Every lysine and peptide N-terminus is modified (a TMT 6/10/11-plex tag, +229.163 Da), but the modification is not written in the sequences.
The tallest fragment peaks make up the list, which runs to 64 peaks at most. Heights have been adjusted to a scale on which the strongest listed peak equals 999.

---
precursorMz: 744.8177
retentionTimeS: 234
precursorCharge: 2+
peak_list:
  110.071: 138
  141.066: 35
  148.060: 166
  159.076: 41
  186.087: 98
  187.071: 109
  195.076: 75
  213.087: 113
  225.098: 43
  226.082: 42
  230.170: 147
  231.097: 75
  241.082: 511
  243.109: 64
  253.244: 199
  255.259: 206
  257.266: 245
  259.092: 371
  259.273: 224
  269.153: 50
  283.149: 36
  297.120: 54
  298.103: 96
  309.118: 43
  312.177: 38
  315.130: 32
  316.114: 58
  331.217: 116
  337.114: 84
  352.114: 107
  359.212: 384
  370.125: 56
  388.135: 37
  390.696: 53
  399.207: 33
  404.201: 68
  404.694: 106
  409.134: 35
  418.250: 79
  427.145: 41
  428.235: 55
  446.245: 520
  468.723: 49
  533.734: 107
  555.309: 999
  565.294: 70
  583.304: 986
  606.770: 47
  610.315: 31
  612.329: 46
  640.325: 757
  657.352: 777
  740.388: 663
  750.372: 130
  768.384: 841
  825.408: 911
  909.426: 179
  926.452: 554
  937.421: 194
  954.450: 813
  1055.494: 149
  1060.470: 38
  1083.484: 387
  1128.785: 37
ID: ESHGQGEEEEE
Assignment confidence: 0.99
Modifications: only the fixed ones; Precursor error: -0.4 ppm; Share of listed intensity explained: 76%; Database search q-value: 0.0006; Measured neutral mass: 1487.621 Da; Peptide ends: one end was not made by the enzyme
Peak assignments:
148.060 y1
359.212 b1
446.245 b2
583.304 b3
640.325 b4
768.384 b5
825.408 b6
954.450 b7
1083.484 b8
606.770 b9²⁺
259.092 y2-H2O
388.135 y3-H2O
428.235 b2-H2O
565.294 b3-H2O
750.372 b5-H2O
404.201 b6-H2O²⁺
404.694 b6-NH3²⁺
937.421 b7-NH3
468.723 b7-H2O²⁺
533.734 b8-NH3²⁺
331.217 a1
418.250 a2
555.309 a3
612.329 a4
740.388 a5
926.452 a7
1055.494 a8
159.076 internal GE-CO
186.087 internal GQ
187.071 internal GE
225.098 internal SH
243.109 internal GQG
297.120 internal QGE-H2O
298.103 internal GEE-H2O
315.130 internal QGE
316.114 internal GEE
110.071 H immonium
230.170 cleaved tag

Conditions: Sample origin: Lathyrus oleraceus subsp. oleraceus. Conditions of this sample: material: seed protein isolate. Peptides were generated by digestion with trypsin. Spectra from Q Exactive.